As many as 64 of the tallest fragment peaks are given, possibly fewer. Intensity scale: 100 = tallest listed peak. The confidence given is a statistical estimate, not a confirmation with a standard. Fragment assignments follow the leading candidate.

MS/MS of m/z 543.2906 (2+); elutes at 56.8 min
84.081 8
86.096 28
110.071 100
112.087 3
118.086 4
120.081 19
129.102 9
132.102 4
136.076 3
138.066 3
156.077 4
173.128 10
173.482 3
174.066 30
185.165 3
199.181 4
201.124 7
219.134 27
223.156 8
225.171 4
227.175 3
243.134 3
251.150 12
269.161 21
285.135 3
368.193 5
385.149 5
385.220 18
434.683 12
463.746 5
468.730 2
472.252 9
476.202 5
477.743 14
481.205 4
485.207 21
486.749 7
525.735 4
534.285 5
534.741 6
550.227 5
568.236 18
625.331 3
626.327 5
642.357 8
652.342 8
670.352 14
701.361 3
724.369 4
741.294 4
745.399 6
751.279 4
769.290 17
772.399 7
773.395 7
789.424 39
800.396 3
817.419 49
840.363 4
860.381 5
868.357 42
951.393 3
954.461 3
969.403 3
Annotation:
132.102 → y_1 +L
269.161 → y_2 +H
701.361 → y_6
385.220 → b_3 +RLD
472.252 → b_4 +S
670.352 → b_6 +PT
817.419 → b_7 +F
477.743 → b_8²⁺ +H
251.150 → y_2-H2O
368.193 → b_3-NH3
652.342 → b_6-H2O
800.396 → b_7-NH3
642.357 → a_6
789.424 → a_7
534.285 → precursor-H2O²⁺
285.135 → internal FH
86.096 → Imm-L/I
110.071 → Imm-H
112.087 → Imm-R-NH3
120.081 → Imm-F
Proposed peptides:
1. RLDSPTFHL | confident, 99%
Modifications: none | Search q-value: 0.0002 | Source protein: Basal cell adhesion molecule (BCAM, P50895) | Location: 250-258 | Taxon: Homo sapiens | Measured neutral mass: 1084.567 Da

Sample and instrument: The biological source of the sample is Homo sapiens. Sample conditions: run type: fraction series; strain: SK-N-MC expressing HLA-A*02:01; material: cells; health: Ewing sarcoma; treatment: interferon gamma; dose: 100 IU/mL; time: 24 h; extract: HLA class I peptides (bb7.2 immunoprecipitation); fraction: 3. The peptides were measured without protease digestion. Run on Orbitrap Fusion, fragmented with HCD.